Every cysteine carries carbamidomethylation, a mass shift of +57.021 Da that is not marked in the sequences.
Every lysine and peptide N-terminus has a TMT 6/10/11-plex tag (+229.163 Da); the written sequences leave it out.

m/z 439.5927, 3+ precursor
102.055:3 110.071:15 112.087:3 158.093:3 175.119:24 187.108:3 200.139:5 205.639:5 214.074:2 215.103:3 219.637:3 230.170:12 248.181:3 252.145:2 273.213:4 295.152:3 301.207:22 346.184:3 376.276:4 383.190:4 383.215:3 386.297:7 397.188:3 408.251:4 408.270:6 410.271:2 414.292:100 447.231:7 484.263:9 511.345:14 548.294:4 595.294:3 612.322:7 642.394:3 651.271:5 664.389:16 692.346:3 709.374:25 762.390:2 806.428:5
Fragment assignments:
175.119 y1 +R
383.215 y3 +AH
484.263 y4 +T
612.322 y5 +Q
709.374 y6 +P
806.428 y7 +P
301.207 b1 +A
414.292 b2 +L
511.345 b3 +P
158.093 y1-17
295.152 y2-17
595.294 y5-17
692.346 y6-17
346.184 y6-18(2+)
273.213 a1
386.297 a2
110.071 immonium H
112.087 immonium R-17
230.170 whole tag
Candidate sequences:
- ALPPPQTAHR	99%
Calculated mass: 1315.7564 Da
Share of listed intensity explained: 75%
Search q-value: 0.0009
Taxon: Homo sapiens

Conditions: The sample was sourced from Homo sapiens. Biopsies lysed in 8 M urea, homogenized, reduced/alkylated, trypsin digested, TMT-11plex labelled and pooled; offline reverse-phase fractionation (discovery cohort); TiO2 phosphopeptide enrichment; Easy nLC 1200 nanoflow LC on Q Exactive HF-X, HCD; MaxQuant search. Experimental condition: material: esophageal biopsy; multiplexed: Barrett's esophagus, paired adjacent normal and non-Barrett's control biopsies. The digestion used trypsin. Source instrument: Q Exactive HF-X. Note that fragments of known charge are reported as if singly charged.